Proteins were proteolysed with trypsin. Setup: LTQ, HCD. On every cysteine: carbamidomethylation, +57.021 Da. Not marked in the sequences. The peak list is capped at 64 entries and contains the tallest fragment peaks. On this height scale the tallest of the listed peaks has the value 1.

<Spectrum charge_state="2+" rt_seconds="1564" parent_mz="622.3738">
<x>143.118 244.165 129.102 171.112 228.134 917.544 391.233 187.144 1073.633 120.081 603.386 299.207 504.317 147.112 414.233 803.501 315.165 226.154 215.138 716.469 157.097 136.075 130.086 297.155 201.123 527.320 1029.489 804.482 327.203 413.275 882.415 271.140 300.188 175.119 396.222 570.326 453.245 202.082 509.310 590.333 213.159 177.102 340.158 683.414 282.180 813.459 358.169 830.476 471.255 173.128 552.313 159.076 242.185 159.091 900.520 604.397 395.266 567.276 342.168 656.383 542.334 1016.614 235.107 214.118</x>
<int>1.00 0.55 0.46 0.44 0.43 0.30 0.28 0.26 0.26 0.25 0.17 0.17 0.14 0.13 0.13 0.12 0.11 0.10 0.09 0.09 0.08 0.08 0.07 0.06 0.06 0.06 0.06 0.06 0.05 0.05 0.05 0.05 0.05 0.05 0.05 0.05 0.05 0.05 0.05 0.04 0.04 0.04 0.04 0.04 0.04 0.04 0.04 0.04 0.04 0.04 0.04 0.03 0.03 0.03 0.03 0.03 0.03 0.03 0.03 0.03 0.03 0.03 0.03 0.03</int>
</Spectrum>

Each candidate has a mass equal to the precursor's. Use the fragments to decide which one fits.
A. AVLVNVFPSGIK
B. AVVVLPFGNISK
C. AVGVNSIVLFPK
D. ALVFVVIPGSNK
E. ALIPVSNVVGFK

Which one? C, AVGVNSIVLFPK. Looking at matched b and y ions, we get 3 for A, 3 for B, 13 for C, 1 for D and 2 for E.

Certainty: confident
Assignments:
120.081,F immonium
129.102,y1-H2O
130.086,y1-NH3
143.118,a2
147.112,y1
157.097,VG internal
171.112,b2
173.128,SI-CO internal
201.123,SI internal
202.082,NS internal
213.159,IV internal
214.118,VN internal
226.154,y2-H2O
228.134,b3
244.165,y2
271.140,GVN internal
282.180,SIV-H2O internal
297.155,NSI-H2O internal
299.207,a4
300.188,SIV internal
315.165,NSI internal
327.203,b4
358.169,GVNS internal
391.233,y3
413.275,SIVL internal
414.233,VNSI internal
504.317,y4
603.386,y5
716.469,y6
803.501,y7
900.520,y8-NH3
917.544,y8
1016.614,y9
1073.633,y10